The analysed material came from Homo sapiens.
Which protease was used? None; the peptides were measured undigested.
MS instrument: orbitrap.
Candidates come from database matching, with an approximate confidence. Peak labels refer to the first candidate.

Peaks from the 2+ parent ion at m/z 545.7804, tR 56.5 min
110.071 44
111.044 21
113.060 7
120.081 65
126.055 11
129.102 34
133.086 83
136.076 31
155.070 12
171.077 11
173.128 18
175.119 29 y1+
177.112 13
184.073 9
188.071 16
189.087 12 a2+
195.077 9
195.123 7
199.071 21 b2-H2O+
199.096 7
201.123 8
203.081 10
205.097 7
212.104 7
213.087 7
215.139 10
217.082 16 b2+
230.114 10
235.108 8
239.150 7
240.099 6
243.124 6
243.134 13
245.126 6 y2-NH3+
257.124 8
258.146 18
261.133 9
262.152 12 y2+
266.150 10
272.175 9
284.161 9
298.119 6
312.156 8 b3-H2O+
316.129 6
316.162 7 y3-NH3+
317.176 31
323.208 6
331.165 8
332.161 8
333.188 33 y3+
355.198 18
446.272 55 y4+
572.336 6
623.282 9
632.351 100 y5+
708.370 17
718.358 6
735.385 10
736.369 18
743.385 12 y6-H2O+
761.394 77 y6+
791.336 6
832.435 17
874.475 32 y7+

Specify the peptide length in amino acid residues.
9 residues.

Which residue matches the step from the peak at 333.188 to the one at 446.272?
The interval measures 113.084 and matches leucine or isoleucine (L/I), residue mass 113.084.

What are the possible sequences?
ESLEWLASR
Confidence: 0.99

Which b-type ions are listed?
b2.

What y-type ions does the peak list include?
y1, y2, y3, y4, y5, y6 and y7.

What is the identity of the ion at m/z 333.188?
m/z 333.188 represents y3+, namely the last 3 residues (ASR), charge 1+.

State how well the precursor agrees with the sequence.
The m/z calculates to 545.7800, so the error is +0.7 ppm.